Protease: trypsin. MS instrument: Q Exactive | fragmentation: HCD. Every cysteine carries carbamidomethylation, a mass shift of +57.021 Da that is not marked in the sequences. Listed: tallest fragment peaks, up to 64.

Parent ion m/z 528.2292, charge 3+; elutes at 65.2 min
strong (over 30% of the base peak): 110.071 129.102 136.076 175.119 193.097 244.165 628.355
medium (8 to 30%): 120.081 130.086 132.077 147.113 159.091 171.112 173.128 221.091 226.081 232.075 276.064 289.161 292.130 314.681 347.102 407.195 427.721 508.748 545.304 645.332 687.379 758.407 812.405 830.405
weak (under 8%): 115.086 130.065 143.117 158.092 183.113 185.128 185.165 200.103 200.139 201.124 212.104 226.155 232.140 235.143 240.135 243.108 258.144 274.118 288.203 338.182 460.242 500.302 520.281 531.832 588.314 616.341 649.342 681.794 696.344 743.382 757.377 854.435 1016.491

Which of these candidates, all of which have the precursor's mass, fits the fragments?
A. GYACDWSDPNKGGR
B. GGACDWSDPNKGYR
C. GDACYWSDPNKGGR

Option: A; peptide: GYACDWSDPNKGGR. Matched b and y ions stand at 12 for A, 2 for B and 9 for C.

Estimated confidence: almost certain, 99%
Explained peaks: y1 175.12; y2 232.14; y3 289.16; y6 628.36; y6++ 314.68; y7 743.38; y8 830.41; y9 1016.49; y9++ 508.75; y12++ 681.79; b2 221.09; b3 292.13; y1-NH3 158.09; y8-H2O 812.41; y8-NH3++ 407.20; b3-H2O 274.12; a2 193.10; internal-PN 212.10; internal-AC 232.08; internal-CD 276.06; internal-ACD 347.10; imm. Y 136.08; imm. W 159.09